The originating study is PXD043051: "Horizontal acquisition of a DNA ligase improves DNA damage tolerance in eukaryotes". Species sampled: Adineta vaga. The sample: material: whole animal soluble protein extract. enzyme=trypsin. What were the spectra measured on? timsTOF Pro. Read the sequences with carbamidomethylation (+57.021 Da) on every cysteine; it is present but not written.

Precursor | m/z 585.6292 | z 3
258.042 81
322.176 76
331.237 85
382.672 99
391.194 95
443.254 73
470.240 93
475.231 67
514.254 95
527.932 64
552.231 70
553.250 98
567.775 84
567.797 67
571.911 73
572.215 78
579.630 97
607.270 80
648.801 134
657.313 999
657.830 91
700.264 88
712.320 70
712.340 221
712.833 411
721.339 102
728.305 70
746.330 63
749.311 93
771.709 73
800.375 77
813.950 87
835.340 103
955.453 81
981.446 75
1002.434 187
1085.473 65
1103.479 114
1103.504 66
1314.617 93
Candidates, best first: {"SLIQPITSDMAQHADK": 0.90}
Modified residues: none | Elemental formula: C74H123N21O26S | Calculated monoisotopic mass: 1753.8669 Da | Bond coverage: 6 of 15 | Stretches of unproven order: S1-I3, P5-I6, S8-D9, M10-Q12, H13-K16
Marked peaks:
- 470.240: y4
- 514.254: internal PITSD
- 579.630: prec-H2O³⁺
- 648.801: y12-NH3²⁺
- 657.313: y12²⁺
- 712.340: y13-H2O²⁺
- 712.833: y13-NH3²⁺
- 721.339: y13²⁺
- 800.375: y7
- 1002.434: y9
- 1085.473: y10-H2O
- 1103.479: y10